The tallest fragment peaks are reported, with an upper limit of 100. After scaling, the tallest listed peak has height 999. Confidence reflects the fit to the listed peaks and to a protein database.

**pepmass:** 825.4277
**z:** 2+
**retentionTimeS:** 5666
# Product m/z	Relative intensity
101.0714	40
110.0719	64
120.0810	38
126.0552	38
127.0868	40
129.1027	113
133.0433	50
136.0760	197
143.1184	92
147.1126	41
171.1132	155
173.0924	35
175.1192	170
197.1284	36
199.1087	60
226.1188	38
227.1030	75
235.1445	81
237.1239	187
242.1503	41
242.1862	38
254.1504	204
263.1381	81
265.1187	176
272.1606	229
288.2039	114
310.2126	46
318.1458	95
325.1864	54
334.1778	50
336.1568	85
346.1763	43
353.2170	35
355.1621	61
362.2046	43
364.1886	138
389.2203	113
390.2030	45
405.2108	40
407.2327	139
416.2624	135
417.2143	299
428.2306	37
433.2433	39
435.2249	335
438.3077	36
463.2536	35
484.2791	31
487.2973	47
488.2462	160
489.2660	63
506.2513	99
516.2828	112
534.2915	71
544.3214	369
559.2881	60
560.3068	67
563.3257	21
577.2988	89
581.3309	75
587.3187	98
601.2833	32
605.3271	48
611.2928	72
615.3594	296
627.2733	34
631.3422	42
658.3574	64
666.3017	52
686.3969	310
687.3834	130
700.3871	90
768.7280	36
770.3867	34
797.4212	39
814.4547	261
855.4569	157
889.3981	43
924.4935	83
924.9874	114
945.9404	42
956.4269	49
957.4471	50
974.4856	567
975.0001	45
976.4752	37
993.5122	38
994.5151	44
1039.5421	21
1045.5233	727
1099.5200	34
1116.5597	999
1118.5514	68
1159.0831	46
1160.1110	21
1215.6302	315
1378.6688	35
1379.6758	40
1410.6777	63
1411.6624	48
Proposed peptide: VATYVAAC(cam)QAAGAQLR
Reliability: 99%
Close rivals: none found
PTMs: carbamidomethylation on C8
Chemical formula: C70H116N22O22S
Precursor mass error: +3.2 ppm
Intensity explained: 69%
Taxon: Homo sapiens
Fragment annotation: y1 (175.1192), y2 (288.2039), y3 (416.2624), y4 (487.2973), y5 (544.3214), y6 (615.3594), y7 (686.3969), y8 (814.4547), y9 (974.4856), y10 (1045.5233), y11 (1116.5597), y12 (1215.6302), b2 (171.1132), b3 (272.1606), b4 (435.2249), b5 (534.2915), b6 (605.3271), y8-17 (797.4212), b3-18 (254.1504), b4-18 (417.2143), b5-18 (516.2828), b6-18 (587.3187), b7-18 (658.3574), a2 (143.1184), a4 (407.2327), AT internal (173.0924), YV-28 internal (235.1445), TY-28 internal (237.1239), QL internal (242.1503), YV internal (263.1381), TY internal (265.1187), ATY-18 internal (318.1458), YVA internal (334.1778), ATY internal (336.1568), TYV-18 internal (346.1763), TYV internal (364.1886), YVAA internal (405.2108), imm Q (101.0714), imm C(cam) (133.0433), imm Y (136.0760)

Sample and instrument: The sample comes from Homo sapiens. Sample details: material: colorectal tissue, microdissected cells (FFPE); clinical group: normal mucosa. Fragmentation mode: HCD.